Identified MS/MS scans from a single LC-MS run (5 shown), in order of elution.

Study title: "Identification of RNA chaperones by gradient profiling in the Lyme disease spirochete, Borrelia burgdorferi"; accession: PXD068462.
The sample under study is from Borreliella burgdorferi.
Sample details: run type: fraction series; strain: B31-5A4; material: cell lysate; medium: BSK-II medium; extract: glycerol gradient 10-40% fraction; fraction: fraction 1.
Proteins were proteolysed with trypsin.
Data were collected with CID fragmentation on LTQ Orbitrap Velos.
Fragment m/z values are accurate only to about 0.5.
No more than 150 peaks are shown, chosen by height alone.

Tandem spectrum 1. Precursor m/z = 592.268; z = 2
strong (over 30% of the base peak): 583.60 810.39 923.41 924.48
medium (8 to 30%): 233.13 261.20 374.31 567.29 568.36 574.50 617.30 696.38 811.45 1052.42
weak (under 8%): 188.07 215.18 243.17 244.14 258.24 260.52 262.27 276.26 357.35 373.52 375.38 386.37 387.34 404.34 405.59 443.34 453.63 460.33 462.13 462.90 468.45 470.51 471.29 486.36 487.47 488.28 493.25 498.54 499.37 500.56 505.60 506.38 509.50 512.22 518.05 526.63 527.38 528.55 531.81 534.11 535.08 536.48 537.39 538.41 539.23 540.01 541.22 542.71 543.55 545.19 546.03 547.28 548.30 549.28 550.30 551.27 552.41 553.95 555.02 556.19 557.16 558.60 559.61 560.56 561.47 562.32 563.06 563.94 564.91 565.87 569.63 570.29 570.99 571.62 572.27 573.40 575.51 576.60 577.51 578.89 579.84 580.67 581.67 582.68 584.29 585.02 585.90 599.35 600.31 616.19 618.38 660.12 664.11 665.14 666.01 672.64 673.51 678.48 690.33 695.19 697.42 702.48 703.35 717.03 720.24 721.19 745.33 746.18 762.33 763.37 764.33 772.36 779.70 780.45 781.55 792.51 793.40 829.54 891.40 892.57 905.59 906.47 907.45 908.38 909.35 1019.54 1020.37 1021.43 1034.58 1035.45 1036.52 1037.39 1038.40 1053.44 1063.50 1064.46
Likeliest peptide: MELNEYQEK (0.99)
Molecular formula: C50H78N12O19S
Intensity explained: 65%
Bond coverage: 8 of 8
Explained peaks: 276.26 y2, 404.34 y3, 567.29 y4, 696.38 y5, 810.39 y6, 923.41 y7, 1052.42 y8, 261.20 b2, 374.31 b3, 488.28 b4, 617.30 b5, 780.45 b6, 908.38 b7, 1037.39 b8, 258.24 y2-H2O, 550.30 y4-NH3, 906.47 y7-NH3, 599.35 b5-H2O, 600.31 b5-NH3, 763.37 b6-NH3, 1020.37 b8-NH3, 233.13 a2, 583.60 p-H2O^2+, 375.38 b3 isotope, 568.36 y4 isotope, 618.38 b5 isotope, 697.42 y5 isotope, 764.33 b6-NH3 isotope, 811.45 y6 isotope, 909.35 b7 isotope, 924.48 y7 isotope, 1021.43 b8-NH3 isotope, 1038.40 b8 isotope, 1053.44 y8 isotope

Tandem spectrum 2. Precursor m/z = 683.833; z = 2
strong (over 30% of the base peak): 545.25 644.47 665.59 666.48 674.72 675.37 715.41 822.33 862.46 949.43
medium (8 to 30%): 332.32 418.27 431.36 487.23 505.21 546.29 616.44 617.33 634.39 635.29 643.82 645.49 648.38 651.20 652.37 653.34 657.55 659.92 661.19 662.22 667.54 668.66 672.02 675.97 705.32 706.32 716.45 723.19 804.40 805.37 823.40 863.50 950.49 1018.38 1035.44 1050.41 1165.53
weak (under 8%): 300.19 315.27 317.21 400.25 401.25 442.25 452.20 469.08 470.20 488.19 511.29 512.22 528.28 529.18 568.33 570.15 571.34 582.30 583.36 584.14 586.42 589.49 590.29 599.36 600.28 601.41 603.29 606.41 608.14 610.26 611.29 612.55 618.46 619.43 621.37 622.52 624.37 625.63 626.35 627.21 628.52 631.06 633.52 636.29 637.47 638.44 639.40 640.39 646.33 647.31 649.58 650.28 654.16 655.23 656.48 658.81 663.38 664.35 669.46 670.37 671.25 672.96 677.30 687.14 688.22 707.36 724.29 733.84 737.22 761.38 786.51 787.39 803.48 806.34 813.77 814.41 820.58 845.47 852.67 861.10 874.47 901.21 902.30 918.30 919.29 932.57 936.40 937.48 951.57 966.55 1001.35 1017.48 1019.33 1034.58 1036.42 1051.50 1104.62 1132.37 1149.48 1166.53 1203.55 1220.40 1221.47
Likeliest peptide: SNDTSFAVNVNAK (0.99)
Molecular formula: C57H91N17O22
Intensity explained: 51%
Bond coverage: 10 of 12
Explained peaks: 431.36 y4, 545.25 y5, 644.47 y6, 715.41 y7, 862.46 y8, 949.43 y9, 1050.41 y10, 1165.53 y11, 418.27 b4, 505.21 b5, 652.37 b6, 723.19 b7, 822.33 b8, 936.40 b9, 1035.44 b10, 1149.48 b11, 528.28 y5-NH3, 845.47 y8-NH3, 487.23 b5-H2O, 705.32 b7-H2O, 706.32 b7-NH3, 804.40 b8-H2O, 1017.48 b10-H2O, 1018.38 b10-NH3, 1203.55 b12-NH3, 674.72 p-H2O^2+, 546.29 y5 isotope, 645.49 y6 isotope, 653.34 b6 isotope, 707.36 b7-NH3 isotope, 716.45 y7 isotope, 724.29 b7 isotope, 823.40 b8 isotope, 863.50 y8 isotope, 937.48 b9 isotope, 950.49 y9 isotope, 1019.33 b10-NH3 isotope, 1036.42 b10 isotope, 1051.50 y10 isotope, 1166.53 y11 isotope

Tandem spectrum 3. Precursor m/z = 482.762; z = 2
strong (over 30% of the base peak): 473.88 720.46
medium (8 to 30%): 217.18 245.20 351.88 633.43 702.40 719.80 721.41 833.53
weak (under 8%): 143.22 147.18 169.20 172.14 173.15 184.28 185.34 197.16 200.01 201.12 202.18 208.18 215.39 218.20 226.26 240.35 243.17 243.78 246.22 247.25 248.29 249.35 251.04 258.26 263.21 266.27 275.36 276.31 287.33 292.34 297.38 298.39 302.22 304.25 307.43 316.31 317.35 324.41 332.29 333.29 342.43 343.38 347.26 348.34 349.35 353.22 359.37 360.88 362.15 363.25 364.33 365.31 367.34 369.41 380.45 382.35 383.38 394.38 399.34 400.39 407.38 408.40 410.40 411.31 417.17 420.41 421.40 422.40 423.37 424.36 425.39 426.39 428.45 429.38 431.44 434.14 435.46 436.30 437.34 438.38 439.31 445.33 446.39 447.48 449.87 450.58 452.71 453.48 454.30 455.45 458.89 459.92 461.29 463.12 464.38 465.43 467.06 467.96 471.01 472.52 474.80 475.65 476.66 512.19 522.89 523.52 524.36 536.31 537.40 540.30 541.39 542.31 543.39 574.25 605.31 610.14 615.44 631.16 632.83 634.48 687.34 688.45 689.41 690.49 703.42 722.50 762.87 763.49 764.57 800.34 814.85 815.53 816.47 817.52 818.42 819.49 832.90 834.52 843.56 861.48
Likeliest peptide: MLSPIFEK (0.98)
Molecular formula: C45H73N9O12S
Intensity explained: 82%
Bond coverage: 3 of 7
Explained peaks: 633.43 y5, 720.46 y6, 360.88 y6^2+, 833.53 y7, 245.20 b2, 332.29 b3, 702.40 y6-H2O, 351.88 y6-H2O^2+, 217.18 a2, 473.88 p-H2O^2+, 634.48 y5 isotope, 703.42 y6-H2O isotope, 721.41 y6 isotope, 834.52 y7 isotope

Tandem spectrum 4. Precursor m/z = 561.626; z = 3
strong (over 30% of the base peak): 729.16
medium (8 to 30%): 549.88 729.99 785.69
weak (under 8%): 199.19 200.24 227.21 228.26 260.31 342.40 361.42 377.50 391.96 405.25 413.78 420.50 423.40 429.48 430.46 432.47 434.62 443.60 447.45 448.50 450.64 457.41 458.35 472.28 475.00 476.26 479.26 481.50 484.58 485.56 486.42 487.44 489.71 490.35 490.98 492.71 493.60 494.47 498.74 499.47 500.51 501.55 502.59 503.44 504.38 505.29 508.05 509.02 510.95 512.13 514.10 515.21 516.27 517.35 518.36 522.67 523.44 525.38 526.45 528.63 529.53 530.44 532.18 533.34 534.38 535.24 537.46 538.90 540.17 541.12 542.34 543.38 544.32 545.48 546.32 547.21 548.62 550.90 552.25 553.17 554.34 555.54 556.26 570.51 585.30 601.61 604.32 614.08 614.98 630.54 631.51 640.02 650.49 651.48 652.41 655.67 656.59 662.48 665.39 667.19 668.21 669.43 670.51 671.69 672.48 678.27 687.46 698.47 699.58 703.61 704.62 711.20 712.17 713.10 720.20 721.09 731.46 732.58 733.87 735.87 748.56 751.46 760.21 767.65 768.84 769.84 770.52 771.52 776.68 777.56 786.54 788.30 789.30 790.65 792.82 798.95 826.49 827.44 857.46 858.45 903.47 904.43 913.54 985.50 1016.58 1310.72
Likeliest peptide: ILDDIQKSTDMYIK (0.90)
Molecular formula: C74H123N17O25S
Intensity explained: 61%
Bond coverage: 4 of 13
Explained peaks: 614.08 y10^2+, 671.69 y11^2+, 729.16 y12^2+, 785.69 y13^2+, 227.21 b2, 199.19 a2

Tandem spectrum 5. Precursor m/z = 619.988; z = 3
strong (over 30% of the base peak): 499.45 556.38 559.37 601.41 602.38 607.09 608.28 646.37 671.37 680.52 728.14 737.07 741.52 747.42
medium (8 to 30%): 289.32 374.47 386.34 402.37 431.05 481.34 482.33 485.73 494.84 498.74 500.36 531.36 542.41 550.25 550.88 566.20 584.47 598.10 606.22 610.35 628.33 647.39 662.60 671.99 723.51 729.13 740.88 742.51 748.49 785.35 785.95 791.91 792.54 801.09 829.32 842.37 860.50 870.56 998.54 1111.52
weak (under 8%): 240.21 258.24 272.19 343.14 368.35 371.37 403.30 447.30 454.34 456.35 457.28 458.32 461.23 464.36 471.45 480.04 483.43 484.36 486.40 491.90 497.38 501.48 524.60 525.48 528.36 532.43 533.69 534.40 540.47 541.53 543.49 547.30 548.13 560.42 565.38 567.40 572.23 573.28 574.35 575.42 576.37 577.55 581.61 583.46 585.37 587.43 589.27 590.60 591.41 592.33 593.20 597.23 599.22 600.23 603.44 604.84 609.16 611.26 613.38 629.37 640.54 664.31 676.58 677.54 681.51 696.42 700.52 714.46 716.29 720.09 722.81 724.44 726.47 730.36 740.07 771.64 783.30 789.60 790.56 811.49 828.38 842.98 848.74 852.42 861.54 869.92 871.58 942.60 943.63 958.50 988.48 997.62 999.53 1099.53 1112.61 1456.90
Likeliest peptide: GSIQIEIEQLTDEINR (0.99)
Molecular formula: C78H132N22O30
Intensity explained: 57%
Bond coverage: 12 of 15
Explained peaks: 289.32 y2, 402.37 y3, 531.36 y4, 646.37 y5, 747.42 y6, 374.47 y6^2+, 860.50 y7, 431.05 y7^2+, 988.48 y8, 494.84 y8^2+, 559.37 y9^2+, 680.52 y11^2+, 737.07 y12^2+, 801.09 y13^2+, 258.24 b3, 386.34 b4, 499.45 b5, 628.33 b6, 741.52 b7, 870.56 b8, 998.54 b9, 1111.52 b10, 556.38 b10^2+, 607.09 b11^2+, 785.35 b14^2+, 272.19 y2-NH3, 671.37 y11-H2O^2+, 791.91 y13-H2O^2+, 240.21 b3-H2O, 481.34 b5-H2O, 610.35 b6-H2O, 723.51 b7-H2O, 598.10 b11-H2O^2+, 842.37 b15^2+ or y7-H2O, 403.30 y3 isotope, 500.36 b5 isotope, 532.43 y4 isotope, 647.39 y5 isotope, 742.51 b7 isotope, 748.49 y6 isotope, 861.54 y7 isotope, 871.58 b8 isotope, 999.53 b9 isotope, 1112.61 b10 isotope